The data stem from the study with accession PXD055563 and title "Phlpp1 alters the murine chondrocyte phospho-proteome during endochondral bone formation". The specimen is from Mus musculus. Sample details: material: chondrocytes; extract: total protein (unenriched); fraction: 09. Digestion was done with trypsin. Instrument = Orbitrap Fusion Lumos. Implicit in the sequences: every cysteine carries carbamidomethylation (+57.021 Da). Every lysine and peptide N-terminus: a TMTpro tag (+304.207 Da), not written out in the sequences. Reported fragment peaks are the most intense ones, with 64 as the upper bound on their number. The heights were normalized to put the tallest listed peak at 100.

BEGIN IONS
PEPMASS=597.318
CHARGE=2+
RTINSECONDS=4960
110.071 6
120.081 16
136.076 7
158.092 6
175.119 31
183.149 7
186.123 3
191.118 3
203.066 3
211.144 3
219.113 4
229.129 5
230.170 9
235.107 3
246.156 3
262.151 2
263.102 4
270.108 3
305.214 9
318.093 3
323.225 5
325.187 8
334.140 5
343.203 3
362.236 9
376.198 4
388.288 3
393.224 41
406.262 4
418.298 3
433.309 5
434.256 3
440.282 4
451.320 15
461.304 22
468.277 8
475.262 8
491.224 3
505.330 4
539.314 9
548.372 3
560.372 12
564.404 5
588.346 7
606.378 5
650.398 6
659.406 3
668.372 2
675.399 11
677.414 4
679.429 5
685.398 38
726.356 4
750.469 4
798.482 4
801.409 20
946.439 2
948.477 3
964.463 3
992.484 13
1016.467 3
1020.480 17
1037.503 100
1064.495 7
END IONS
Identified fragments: 175.119 [y1 +R] | 246.156 [y2 +A] | 393.224 [y3 +F] | 726.356 [y6 +AFD] | 468.277 [b1 +Y] | 539.314 [b2 +A] | 801.409 [b4 +FD] | 948.477 [b5 +F] | 158.092 [y1-NH3] | 229.129 [y2-NH3] | 376.198 [y3-NH3] | 491.224 [y4-NH3] | 668.372 [b3-H2O] | 440.282 [a1] | 334.140 [internal AFD] | 120.081 [immonium F] | 136.076 [immonium Y] | 305.214 [whole tag]
Interpretation: YAFDFAR
P(correct): 0.99
PTMs: only the fixed ones
Bonds covered: 5 of 6
Stretches of unproven order: F3-D4